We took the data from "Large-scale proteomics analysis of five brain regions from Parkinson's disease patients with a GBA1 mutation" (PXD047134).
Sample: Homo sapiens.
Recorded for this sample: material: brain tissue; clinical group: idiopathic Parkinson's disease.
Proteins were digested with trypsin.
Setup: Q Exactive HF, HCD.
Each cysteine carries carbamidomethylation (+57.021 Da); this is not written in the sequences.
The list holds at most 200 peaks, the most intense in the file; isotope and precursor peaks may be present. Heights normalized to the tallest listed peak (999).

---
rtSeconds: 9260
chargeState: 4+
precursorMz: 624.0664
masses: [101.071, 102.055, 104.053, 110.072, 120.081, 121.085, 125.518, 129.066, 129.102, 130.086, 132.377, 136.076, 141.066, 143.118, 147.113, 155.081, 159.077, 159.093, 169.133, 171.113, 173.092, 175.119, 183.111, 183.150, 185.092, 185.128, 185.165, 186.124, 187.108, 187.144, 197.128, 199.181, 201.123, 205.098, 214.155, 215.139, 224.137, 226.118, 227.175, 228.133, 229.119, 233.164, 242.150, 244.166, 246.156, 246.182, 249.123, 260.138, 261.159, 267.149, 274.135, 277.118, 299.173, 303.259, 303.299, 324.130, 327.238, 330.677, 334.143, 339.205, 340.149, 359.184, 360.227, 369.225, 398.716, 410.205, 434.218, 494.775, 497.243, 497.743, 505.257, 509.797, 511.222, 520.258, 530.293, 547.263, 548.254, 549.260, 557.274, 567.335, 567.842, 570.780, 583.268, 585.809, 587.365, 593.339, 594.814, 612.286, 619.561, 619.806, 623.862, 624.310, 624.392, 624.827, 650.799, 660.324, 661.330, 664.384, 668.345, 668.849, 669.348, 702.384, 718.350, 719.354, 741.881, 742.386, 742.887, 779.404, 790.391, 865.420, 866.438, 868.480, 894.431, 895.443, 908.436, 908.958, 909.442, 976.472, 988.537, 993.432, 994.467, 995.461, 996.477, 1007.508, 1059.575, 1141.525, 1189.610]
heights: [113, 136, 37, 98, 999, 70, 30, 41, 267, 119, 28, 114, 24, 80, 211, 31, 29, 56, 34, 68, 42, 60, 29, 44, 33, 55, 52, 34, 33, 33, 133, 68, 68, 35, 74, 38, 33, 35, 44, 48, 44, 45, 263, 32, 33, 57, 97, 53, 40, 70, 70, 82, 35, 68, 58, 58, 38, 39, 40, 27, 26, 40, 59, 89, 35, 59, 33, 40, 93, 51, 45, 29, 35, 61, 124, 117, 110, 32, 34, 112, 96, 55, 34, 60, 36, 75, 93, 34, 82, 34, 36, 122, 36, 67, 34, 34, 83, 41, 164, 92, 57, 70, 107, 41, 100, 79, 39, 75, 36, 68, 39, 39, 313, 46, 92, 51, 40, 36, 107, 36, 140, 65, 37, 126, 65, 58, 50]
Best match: QLADHLGFEFFEASAKDNINVK, probability 99%
Elemental formula: C113H169N29O35; Theoretical neutral mass: 2492.2336 Da; Error: +1.2 ppm; Share of listed intensity explained: 59%; Backbone bonds with an ion: 11 of 21; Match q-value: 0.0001; Organism: Homo sapiens; Order not fixed by the main ion series: Q1-L2, A3-L6, G7-E9, S14-K16, D17-I19
Assigned peaks: immonium F = 120.08 | y1-H2O = 129.10 | b2 = 242.15 | y1 = 147.11 | y12(2+) = 668.35 | b9-NH3 = 994.47 | immonium E = 102.06 | y10(2+) = 530.29 | y1-NH3 = 130.09 | b5-H2O = 547.26 | a1 = 101.07 | b5-NH3 = 548.25 | b7-NH3 = 718.35 | y9 = 988.54 | y13(2+) = 741.88 | immonium H = 110.07 | FE-CO internal = 249.12 | b9-H2O(2+) = 497.24 | y11(2+) = 594.81 | y12(2+) M+1 = 668.85 | y16(2+) = 908.44 | b6-NH3 = 661.33 | FE internal = 277.12 | precursor-H2O(4+) = 619.56 | LG-CO internal = 143.12 | y13(2+) M+1 = 742.39 | a2 = 214.16 | y6 = 702.38 | immonium F M+1 = 121.09 | b5-H2O(2+) = 274.14 | b8-NH3 = 865.42 | LG internal = 171.11 | y10 = 1059.58 | y11-H2O(2+) = 585.81 | y3 = 360.23 | b4-H2O = 410.21 | ADH internal = 324.13 | b10-NH3 = 1141.53 | y12(2+) M+2 = 669.35 | y2 = 246.18 | LA internal = 185.13 | b10-H2O(2+) = 570.78 | b9-H2O(2+) M+1 = 497.74 | NI internal = 228.13 | b7-NH3 M+1 = 719.35 | y9(2+) = 494.78 | b7-H2O(2+) = 359.18 | y13(2+) M+2 = 742.89 | b6-H2O(2+) = 330.68 | GF internal = 205.10 | precursor-NH3(4+) = 619.81 | b2-H2O = 224.14 | b5-NH3 M+1 = 549.26 | AS internal = 159.08 | AS-H2O internal = 141.07
Likely also present: AGLIDDAFSLAR, 2+, precursor 624.83. Ions: b2 = 129.07 | y1 = 175.12 | y2 = 246.16 | y5 = 593.34 | y7 = 779.40 | y8 = 894.43 | y9 = 1007.51